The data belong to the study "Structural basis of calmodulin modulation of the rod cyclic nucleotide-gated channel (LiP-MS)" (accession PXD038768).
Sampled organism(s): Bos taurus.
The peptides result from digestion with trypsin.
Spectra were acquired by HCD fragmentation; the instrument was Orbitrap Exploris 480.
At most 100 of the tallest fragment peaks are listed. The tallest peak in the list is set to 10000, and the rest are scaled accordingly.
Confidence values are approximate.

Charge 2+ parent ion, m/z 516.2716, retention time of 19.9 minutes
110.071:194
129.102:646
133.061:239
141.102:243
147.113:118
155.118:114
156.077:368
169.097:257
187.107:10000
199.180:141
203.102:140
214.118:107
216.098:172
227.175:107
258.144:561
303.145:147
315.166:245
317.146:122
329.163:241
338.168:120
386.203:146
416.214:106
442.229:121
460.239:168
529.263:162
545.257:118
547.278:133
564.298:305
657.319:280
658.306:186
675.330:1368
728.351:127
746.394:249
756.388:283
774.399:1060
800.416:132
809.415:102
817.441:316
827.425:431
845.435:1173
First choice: KTETSQVAPA
Assignment confidence: 0.99
PTMs: none
Formula: C43H74N12O17
Error: -0.8 ppm
Matched intensity: 82%
Backbone bonds with an ion: 4 of 9
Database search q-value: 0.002
Specificity: one end was not made by the enzyme
Annotated peaks: y2 = 187.107 | y3 = 258.144 | b4 = 460.239 | b6 = 675.330 | b6++ = 338.168 | b7 = 774.399 | b8 = 845.435 | y2-H2O = 169.097 | b4-H2O = 442.229 | b5-H2O = 529.263 | b6-H2O = 657.319 | b6-NH3 = 658.306 | b6-H2O++ = 329.163 | b7-H2O = 756.388 | b8-H2O = 827.425 | a8 = 817.441 | int(SQ) = 216.098 | int(SQV) = 315.166 | int(TSQ) = 317.146 | int(SQVA) = 386.203 | int(TSQV) = 416.214